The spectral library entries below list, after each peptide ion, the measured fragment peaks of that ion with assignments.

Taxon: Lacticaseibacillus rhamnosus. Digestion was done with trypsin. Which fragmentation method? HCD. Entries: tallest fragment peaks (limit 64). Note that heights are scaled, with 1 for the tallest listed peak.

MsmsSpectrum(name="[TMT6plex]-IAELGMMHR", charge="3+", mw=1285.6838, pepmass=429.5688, mass_to_charge=[110.071, 113.071, 122.836, 151.642, 151.677, 156.077, 156.593, 158.092, 161.074, 171.113, 175.119, 175.128, 190.347, 191.906, 191.925, 191.940, 222.113, 228.889, 230.170, 250.639, 250.653, 250.684, 252.145, 269.106, 277.141, 287.633, 295.151, 312.178, 315.259, 316.144, 343.254, 372.685, 386.297, 414.256, 414.291, 414.325, 426.193, 443.180, 443.219, 445.216, 487.268, 491.258, 491.341, 515.339, 525.322, 542.331, 543.334, 571.250, 574.259, 610.415, 614.255, 628.424, 631.280, 656.419, 695.429, 713.440, 744.366, 761.377, 767.579, 767.646, 767.751, 816.489, 844.478, 1325.672], intensity=[0.10, 0.06, 0.02, 0.03, 0.02, 0.02, 0.03, 0.03, 0.04, 0.02, 0.30, 0.02, 0.02, 0.02, 0.03, 0.02, 0.04, 0.04, 0.10, 0.02, 0.02, 0.02, 0.04, 0.05, 0.02, 0.06, 0.07, 0.22, 0.07, 0.09, 0.17, 0.02, 0.04, 0.02, 0.41, 0.02, 0.04, 0.02, 0.37, 0.02, 0.03, 0.02, 0.03, 0.17, 0.02, 0.04, 1.00, 0.02, 0.16, 0.02, 0.05, 0.03, 0.61, 0.06, 0.03, 0.29, 0.05, 0.04, 0.02, 0.04, 0.03, 0.02, 0.03, 0.03], ann=["immonium H", "", "", "", "", "", "y2(2+)", "y1-17", "", "internal LG", "y1", "", "", "", "", "", "y3(2+)", "", "tag ion", "", "", "", "", "internal MH", "", "y4(2+)", "y2-17", "y2", "a1", "y5(2+)", "b1", "y6(2+)", "a2", "", "b2", "", "y3-17", "", "y3", "", "", "", "", "a3", "b3-18", "", "b3", "", "y4", "", "y5-17", "a4", "y5", "b4", "b5-18", "b5", "y6", "", "", "", "", "a6", "b6", ""])
Conf.: 0.99

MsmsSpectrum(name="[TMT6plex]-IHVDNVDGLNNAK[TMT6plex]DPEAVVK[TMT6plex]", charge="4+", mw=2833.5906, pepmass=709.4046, mass_to_charge=[122.838, 122.843, 122.850, 150.366, 150.377, 150.386, 150.497, 151.655, 151.662, 190.300, 190.311, 190.326, 191.933, 191.944, 226.663, 228.885, 228.899, 230.170, 250.694, 250.711, 343.256, 347.709, 376.276, 390.732, 392.932, 404.730, 436.277, 440.265, 454.265, 454.766, 475.345, 480.313, 487.180, 487.242, 488.650, 491.372, 511.777, 540.289, 574.413, 579.380, 645.452, 672.419, 703.398, 761.152, 761.235, 764.958, 767.721, 767.817, 821.979, 871.547, 907.530, 964.547, 1159.301, 1256.687, 1325.499, 1325.682, 1353.300, 1427.861, 1428.066, 1671.485, 1672.602, 1721.413, 2032.304, 2346.000], intensity=[0.22, 0.40, 0.33, 0.20, 0.21, 0.19, 0.20, 0.40, 0.29, 0.19, 0.19, 0.21, 0.35, 0.74, 0.20, 0.45, 0.24, 0.38, 0.45, 0.32, 0.26, 0.47, 0.73, 0.35, 0.21, 1.00, 0.24, 0.25, 0.22, 0.26, 0.98, 0.48, 0.44, 0.34, 0.19, 0.79, 0.79, 0.50, 0.47, 0.22, 0.37, 0.37, 0.22, 0.24, 0.56, 0.39, 0.44, 0.72, 0.46, 0.72, 0.41, 0.42, 0.20, 0.21, 0.23, 0.23, 0.24, 0.21, 0.23, 0.26, 0.33, 0.19, 0.26, 0.21], ann=["", "", "", "", "", "", "", "", "", "", "", "", "", "", "", "", "", "tag ion", "", "", "b1", "b4(2+)", "y1", "", "", "b5(2+)", "y6(2+)", "", "b6(2+)", "", "y2", "b2", "", "", "", "", "b7(2+)", "b8(2+)", "y3", "b3", "y4", "y8(2+)", "", "", "", "y10(2+)", "", "", "y11(2+)", "y6", "b6", "y14(2+)", "", "", "", "", "", "", "", "", "", "", "", ""])
Conf.: 0.99

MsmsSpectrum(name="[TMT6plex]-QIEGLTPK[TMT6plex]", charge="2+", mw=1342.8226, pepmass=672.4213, mass_to_charge=[122.824, 122.835, 122.840, 150.107, 150.498, 151.635, 151.648, 151.655, 176.159, 188.159, 190.328, 191.929, 191.940, 228.887, 230.170, 244.130, 247.196, 248.593, 250.118, 250.681, 250.698, 316.199, 330.234, 341.209, 358.229, 376.275, 385.303, 430.238, 443.317, 471.314, 473.328, 487.230, 491.342, 491.385, 556.365, 565.741, 574.374, 600.357, 634.662, 650.405, 657.374, 663.411, 663.841, 663.909, 677.440, 687.461, 742.465, 744.482, 761.300, 767.723, 767.795, 770.459, 827.483, 846.279, 853.500, 871.508, 873.519, 986.608, 1114.672, 1141.677, 1169.679, 1185.703, 1186.706, 1325.534], intensity=[0.06, 0.07, 0.09, 0.04, 0.04, 0.05, 0.07, 0.08, 0.11, 0.07, 0.08, 0.14, 0.09, 0.15, 0.78, 0.06, 0.05, 0.05, 0.06, 0.15, 0.10, 0.05, 0.14, 0.07, 0.64, 0.20, 0.05, 0.06, 0.08, 0.29, 1.00, 0.10, 0.19, 0.09, 0.04, 0.05, 0.28, 0.24, 0.05, 0.17, 0.16, 0.11, 0.05, 0.21, 0.07, 0.07, 0.14, 0.27, 0.12, 0.24, 0.08, 0.25, 0.07, 0.05, 0.05, 0.48, 0.25, 0.30, 0.12, 0.06, 0.05, 0.41, 0.90, 0.11], ann=["", "", "", "", "", "", "", "", "", "", "", "", "", "", "tag ion", "", "", "", "", "", "", "", "a1", "", "b1", "y1", "", "", "a2", "b2", "y2", "", "", "", "y3-18", "", "y3", "b3", "", "", "b4", "precursor-18(2+)", "", "precursor-17(2+)", "", "y4", "a5", "y5", "", "", "", "b5", "", "", "b6-18", "b6", "y6", "y7", "", "", "", "", "", ""])
Conf.: 0.99

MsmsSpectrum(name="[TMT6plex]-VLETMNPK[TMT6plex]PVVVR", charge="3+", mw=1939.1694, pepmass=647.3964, mass_to_charge=[122.848, 175.119, 175.156, 176.160, 188.159, 191.945, 191.956, 228.895, 230.170, 250.707, 257.161, 301.244, 329.237, 349.244, 376.275, 377.238, 433.297, 434.259, 442.322, 487.337, 491.372, 491.417, 512.347, 534.345, 549.287, 569.375, 571.365, 625.882, 629.380, 632.722, 633.415, 638.887, 641.392, 641.725, 662.372, 672.413, 685.413, 686.407, 746.499, 749.934, 761.440, 767.776, 767.857, 784.466, 803.456, 806.476, 818.462, 834.000, 856.012, 856.510, 883.527, 891.530, 892.030, 917.495, 918.556, 919.513, 937.520, 1023.694, 1065.613, 1119.627, 1136.650, 1137.651, 1325.483, 1454.821], intensity=[0.05, 0.22, 0.04, 0.08, 0.06, 0.06, 0.04, 0.06, 0.78, 0.05, 0.05, 0.08, 0.12, 0.06, 0.13, 0.10, 1.00, 0.04, 0.05, 0.05, 0.08, 0.05, 0.20, 0.31, 0.56, 0.17, 0.12, 0.11, 0.04, 0.07, 0.15, 0.12, 0.06, 0.09, 0.15, 0.19, 0.07, 0.31, 0.39, 0.07, 0.26, 0.12, 0.04, 0.07, 0.08, 0.20, 0.07, 0.07, 0.07, 0.08, 0.10, 0.25, 0.89, 0.11, 0.13, 0.07, 0.04, 0.10, 0.20, 0.08, 0.40, 0.81, 0.07, 0.05], ann=["", "y1", "", "", "", "", "", "", "tag ion", "", "y2-17", "a1", "b1", "", "", "", "", "", "b2", "", "", "", "y7(2+)", "", "", "y5", "b3", "", "", "", "", "", "precursor-18(3+)", "precursor-17(3+)", "", "b4", "y10(2+)", "b8(2+)", "", "y11(2+)", "", "", "", "b10(2+)", "b5", "y12(2+)", "", "b11(2+)", "", "", "b12(2+)", "", "", "b6", "", "", "", "y7", "", "", "", "", "", ""])
Conf.: 0.99